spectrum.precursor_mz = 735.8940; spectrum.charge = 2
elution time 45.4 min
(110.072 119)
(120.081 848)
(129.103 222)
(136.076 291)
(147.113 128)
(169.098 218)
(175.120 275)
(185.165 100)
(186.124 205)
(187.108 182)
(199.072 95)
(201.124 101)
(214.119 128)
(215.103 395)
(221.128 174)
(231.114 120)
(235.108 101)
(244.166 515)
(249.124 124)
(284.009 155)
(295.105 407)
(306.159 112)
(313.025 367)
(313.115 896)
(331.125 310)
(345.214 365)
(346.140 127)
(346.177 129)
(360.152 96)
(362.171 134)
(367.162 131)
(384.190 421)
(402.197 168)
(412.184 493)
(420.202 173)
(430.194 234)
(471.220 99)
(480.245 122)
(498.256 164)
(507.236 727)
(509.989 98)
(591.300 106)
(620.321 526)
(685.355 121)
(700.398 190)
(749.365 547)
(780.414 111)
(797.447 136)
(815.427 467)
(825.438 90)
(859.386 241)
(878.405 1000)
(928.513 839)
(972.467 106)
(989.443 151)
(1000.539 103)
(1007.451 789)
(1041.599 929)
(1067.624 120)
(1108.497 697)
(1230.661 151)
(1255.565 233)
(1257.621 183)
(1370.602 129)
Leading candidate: [Acetyl]-SSNVLLDQNLTPK
Match confidence: very strong
Calculated mass: 1469.7726 Da
Explained intensity: 33%
Bonds covered: 8 of 12
Protein match: Interleukin-1 receptor-associated kinase-like 2 (IRAK2, O43187)
Location: 338-350
Protein's organism: Homo sapiens
Peak assignments: 1041.60: y9, 313.12: b3-H2O, 928.51: y8, 244.17: y2, 412.18: b4-H2O, 815.43: y7, 345.21: y3, 331.13: b3, 430.19: b4, 129.10: y1-H2O, 700.40: y6, 402.20: a4, 147.11: y1, 471.22: internal LDQN, 199.07: b2-H2O

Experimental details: The material is from Homo sapiens. The proteins underwent trypsin digestion. Fragmentation = HCD.